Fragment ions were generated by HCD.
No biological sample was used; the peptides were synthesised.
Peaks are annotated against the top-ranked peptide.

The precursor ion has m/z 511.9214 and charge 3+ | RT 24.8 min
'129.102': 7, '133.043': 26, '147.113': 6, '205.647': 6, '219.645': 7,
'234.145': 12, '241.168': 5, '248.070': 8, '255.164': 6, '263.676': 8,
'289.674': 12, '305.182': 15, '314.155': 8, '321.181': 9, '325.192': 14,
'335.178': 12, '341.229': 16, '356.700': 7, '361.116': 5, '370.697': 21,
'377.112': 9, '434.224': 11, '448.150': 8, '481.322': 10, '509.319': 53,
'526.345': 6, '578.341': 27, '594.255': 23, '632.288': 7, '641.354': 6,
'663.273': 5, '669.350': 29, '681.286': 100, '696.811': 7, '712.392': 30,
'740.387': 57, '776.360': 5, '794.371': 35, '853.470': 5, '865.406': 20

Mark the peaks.
147.11 → y1+ +K
234.15 → y2+ +S
305.18 → y3+ +A
434.22 → y4+ +E
594.26 → y5+ +C[Carbamidomethyl]
681.29 → y6+ +S
794.37 → y7+ +L
865.41 → y8+ +A
341.23 → b3+ +ARL
219.65 → b4++ +P
509.32 → b5+ +A
255.16 → b5++
669.35 → b6+ +C[Carbamidomethyl]
335.18 → b6++
740.39 → b7+ +A
370.70 → b7++
853.47 → b8+ +L
129.10 → y1-H2O+
663.27 → y6-H2O+
776.36 → y7-H2O+
481.32 → a5+
641.35 → a6+
712.39 → a7+
248.07 → internal-SC[Carbamidomethyl]
361.12 → internal-C[Carbamidomethyl]EA
377.11 → internal-SC[Carbamidomethyl]E
448.15 → internal-SC[Carbamidomethyl]EA
133.04 → imm C(cam)

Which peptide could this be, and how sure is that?
ARLPAC[Carbamidomethyl]ALSC[Carbamidomethyl]EASK
How sure: near certain, 99%

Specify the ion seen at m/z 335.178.
The identity of the m/z 335.178 peak is b6++: the first 6 residues (ARLPAC), charge 2+.

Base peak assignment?
The peak at m/z 681.286 is assigned to y6+, which represents the last 6 residues (SCEASK), charge 1+.

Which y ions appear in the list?
y1, y2, y3, y4, y5, y6, y7 and y8.